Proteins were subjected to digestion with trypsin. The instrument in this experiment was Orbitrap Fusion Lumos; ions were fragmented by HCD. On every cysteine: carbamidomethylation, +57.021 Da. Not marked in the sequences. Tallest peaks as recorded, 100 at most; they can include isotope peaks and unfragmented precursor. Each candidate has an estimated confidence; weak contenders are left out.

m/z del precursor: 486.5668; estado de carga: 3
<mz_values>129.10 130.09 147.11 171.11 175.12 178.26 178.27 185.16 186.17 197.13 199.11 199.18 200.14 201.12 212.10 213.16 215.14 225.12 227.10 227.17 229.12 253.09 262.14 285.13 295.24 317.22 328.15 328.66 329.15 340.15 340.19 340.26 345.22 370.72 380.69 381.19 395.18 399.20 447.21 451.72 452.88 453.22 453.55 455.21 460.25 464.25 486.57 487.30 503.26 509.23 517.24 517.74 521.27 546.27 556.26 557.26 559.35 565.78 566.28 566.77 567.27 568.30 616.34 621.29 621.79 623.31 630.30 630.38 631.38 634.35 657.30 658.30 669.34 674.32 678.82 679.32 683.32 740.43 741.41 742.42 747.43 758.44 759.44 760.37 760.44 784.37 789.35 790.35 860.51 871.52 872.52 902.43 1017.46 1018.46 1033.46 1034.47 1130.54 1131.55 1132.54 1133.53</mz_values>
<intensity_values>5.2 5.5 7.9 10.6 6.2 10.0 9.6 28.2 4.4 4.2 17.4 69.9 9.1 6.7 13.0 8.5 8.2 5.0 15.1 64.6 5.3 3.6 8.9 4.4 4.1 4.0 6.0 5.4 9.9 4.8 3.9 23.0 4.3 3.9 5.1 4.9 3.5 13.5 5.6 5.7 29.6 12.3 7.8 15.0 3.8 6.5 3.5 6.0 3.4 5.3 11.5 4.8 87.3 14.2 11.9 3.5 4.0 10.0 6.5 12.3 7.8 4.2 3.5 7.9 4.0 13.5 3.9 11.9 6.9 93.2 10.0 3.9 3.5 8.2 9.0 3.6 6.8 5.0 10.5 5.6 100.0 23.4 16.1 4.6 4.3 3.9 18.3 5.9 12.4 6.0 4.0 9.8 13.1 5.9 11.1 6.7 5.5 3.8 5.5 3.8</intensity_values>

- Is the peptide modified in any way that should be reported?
  None.

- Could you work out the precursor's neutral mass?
  The neutral mass is 1456.679 Da, from (m/z − 1.00728) × 3.

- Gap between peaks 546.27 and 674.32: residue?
  The gap is 128.05, which matches glutamine (Q), residue mass 128.06.

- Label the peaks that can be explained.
  147.11 = y1 +K; 262.14 = y2 +D; 399.20 = y3 +H; 546.27 = y4 +F; 674.32 = y5 +Q; 789.35 = y6 +D; 395.18 = y6^2; 902.43 = y7 +L; 451.72 = y7^2; 1017.46 = y8 +D; 509.23 = y8^2; 1130.54 = y9 +L; 565.78 = y9^2; 630.30 = y10^2 +E; 678.82 = y11^2 +P; 452.88 = y11^3; 199.11 = b2 +TP; 328.15 = b3 +E; 556.26 = b5 +LD; 669.34 = b6 +L; 784.37 = b7 +D; 129.10 = y1-H2O; 130.09 = y1-NH3; 381.19 = y3-H2O; 657.30 = y5-NH3; 328.66 = y5-H2O^2; 329.15 = y5-NH3^2; 621.29 = y10-H2O^2; 171.11 = a2; 340.19 = int. PEL; 455.21 = int. PELD; 568.30 = int. PELDL; 683.32 = int. PELDLD; 453.22 = y11^3 iso1; 453.55 = y11^3 iso2; 557.26 = b5 iso1; 566.28 = y9^2 iso1; 621.79 = y10-H2O^2 iso1; 658.30 = y5-NH3 iso1; 679.32 = y11^2 iso1; 790.35 = y6 iso1; 1018.46 = y8 iso1; 1131.55 = y9 iso1

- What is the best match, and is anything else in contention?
  TPELDLDQFHDK
Posterior probability: 99%
Likely interfering peptide: LLIIGTTSR/2 at m/z 487.30, with 175.12 = y1; 227.17 = b2; 340.26 = b3; 464.25 = y4; 521.27 = y5; 634.35 = y6; 747.43 = y7; 860.51 = y8